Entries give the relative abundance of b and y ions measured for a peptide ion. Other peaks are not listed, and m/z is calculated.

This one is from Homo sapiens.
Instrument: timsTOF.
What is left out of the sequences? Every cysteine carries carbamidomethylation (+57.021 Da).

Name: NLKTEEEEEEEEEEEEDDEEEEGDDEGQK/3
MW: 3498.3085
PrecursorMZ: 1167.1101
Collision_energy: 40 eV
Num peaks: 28
461.235 52 y4+
576.262 79 y5+
586.320 93 b5+
691.289 43 y6+
715.362 62 b6+
748.311 25 y7+
812.292 96 y14++
844.405 57 b7+
876.814 67 y15++
877.353 36 y8+
938.876 75 b15++
1003.398 41 b16++
1006.396 61 y9+
1060.911 50 b17++
1102.490 69 b9+
1118.425 78 b18++
1135.439 55 y10+
1182.946 65 b19++
1231.532 46 b10+
1247.467 72 b20++
1311.989 100 b21++
1328.463 51 y22++
1376.510 29 b22++
1379.508 50 y12+
1489.618 62 b12+
1494.535 18 y13+
1623.578 54 y14+
1677.109 84 b28++

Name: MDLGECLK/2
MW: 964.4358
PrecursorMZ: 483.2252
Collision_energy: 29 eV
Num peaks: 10
247.075 17 b2+
260.197 24 y2+
360.159 6 b3+
417.180 7 b4+
420.228 43 y3+
549.270 30 y4+
606.292 100 y5+
706.253 8 b6+
719.376 93 y6+
834.403 79 y7+

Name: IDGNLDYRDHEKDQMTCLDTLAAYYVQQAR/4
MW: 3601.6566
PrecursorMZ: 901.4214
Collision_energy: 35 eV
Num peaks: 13
374.215 29 y3+
502.273 25 y4+
591.817 68 y10++
601.342 100 y5+
764.405 93 y6+
927.468 27 y7+
998.505 39 y8+
1069.542 14 y9+
1160.502 50 b19++
1182.627 32 y10+
1211.026 26 b20++
1267.568 42 b21++
1338.605 48 b23++

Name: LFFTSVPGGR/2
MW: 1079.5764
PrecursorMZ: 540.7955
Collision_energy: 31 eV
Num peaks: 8
261.160 31 b2+
386.215 94 y4+
485.283 11 y5+
572.315 62 y6+
596.308 23 b5+
673.363 100 y7+
820.431 49 y8+
967.500 18 y9+

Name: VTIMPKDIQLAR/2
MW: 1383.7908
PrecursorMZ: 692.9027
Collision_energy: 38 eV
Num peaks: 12
201.123 41 b2+
246.156 24 y2+
359.240 35 y3+
445.248 4 b4+
487.299 38 y4+
600.383 70 y5+
715.410 46 y6+
785.423 25 b7+
843.505 21 y7+
940.557 100 y8+
1071.598 47 y9+
1184.682 9 y10+

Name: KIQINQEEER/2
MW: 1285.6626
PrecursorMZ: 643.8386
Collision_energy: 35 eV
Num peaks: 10
304.162 68 y2+
370.245 36 b3+
433.204 42 y3+
483.329 96 b4+
562.247 100 y4+
804.348 57 y6+
917.432 41 y7+
983.516 56 b8+
1045.491 25 y8+
1158.575 13 y9+

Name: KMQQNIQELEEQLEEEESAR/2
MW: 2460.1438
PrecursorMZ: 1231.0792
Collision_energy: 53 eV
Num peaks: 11
333.188 100 y3+
388.201 11 b3+
462.231 57 y4+
591.273 60 y5+
720.316 69 y6+
743.387 17 b6+
849.358 46 y7+
1000.488 22 b8+
1090.501 69 y9+
1219.544 43 y10+
1348.586 36 y11+

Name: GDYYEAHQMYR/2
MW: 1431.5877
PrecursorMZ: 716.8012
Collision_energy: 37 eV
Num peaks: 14
336.119 35 b3+
338.182 44 y2+
469.223 60 y3+
499.182 33 b4+
597.281 56 y4+
628.225 13 b5+
699.262 38 b6+
734.340 46 y5+
805.377 100 y6+
836.321 15 b7+
934.420 54 y7+
964.380 19 b8+
1097.483 19 y8+
1260.547 5 y9+

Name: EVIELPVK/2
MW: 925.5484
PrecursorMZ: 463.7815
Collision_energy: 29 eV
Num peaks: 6
343.234 52 y3+
456.318 35 y4+
471.245 33 b4+
585.361 100 y5+
698.445 45 y6+
797.513 14 y7+

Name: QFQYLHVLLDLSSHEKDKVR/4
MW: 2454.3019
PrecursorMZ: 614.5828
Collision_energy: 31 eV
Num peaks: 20
274.187 28 y2+
402.282 19 y3+
404.193 40 b3+
409.203 11 b6++
456.257 48 y7++
499.773 37 y8++
517.309 25 y4+
543.289 48 y9++
571.821 39 b9++
599.831 40 y10++
645.404 37 y5+
657.344 49 y11++
713.886 65 y12++
770.428 41 y13++
774.447 28 y6+
817.399 51 b6+
819.962 100 y14++
841.438 22 b14++
945.034 37 y16++
1085.570 23 y9+

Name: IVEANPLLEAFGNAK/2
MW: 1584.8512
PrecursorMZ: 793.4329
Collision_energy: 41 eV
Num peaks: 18
332.193 23 y3+
342.202 70 b3+
389.214 31 y4+
413.239 41 b4+
527.282 95 b5+
536.283 61 y5+
607.320 60 y6+
624.335 16 b6+
736.362 73 y7+
737.419 16 b7+
849.446 60 y8+
850.503 4 b8+
962.531 37 y9+
979.546 24 b9+
1059.583 100 y10+
1173.626 33 y11+
1244.663 6 y12+
1373.706 4 y13+

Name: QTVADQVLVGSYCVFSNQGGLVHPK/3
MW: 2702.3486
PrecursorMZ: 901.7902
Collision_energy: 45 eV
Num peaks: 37
230.114 54 b2+
244.166 44 y2+
297.192 38 y5++
329.182 52 b3+
381.224 52 y3+
400.219 42 b4+
418.243 82 y8++
480.293 43 y4+
515.246 64 b5+
518.780 67 y10++
592.315 65 y11++
593.377 18 y5+
643.305 100 b6+
650.398 33 y6+
707.420 68 y7+
721.864 24 y13++
742.373 47 b7+
803.396 36 y14++
835.478 79 y8+
846.912 30 y15++
855.457 41 b8+
875.422 91 y16++
924.957 26 y17++
949.521 43 y9+
954.525 32 b9+
981.499 7 y18++
1011.547 32 b10+
1036.553 60 y10+
1095.062 44 y20++
1098.579 26 b11+
1152.576 51 y21++
1183.622 34 y11+
1237.628 62 y23++
1282.690 34 y12+
1421.673 19 b13+
1442.721 6 y13+
1692.816 44 y15+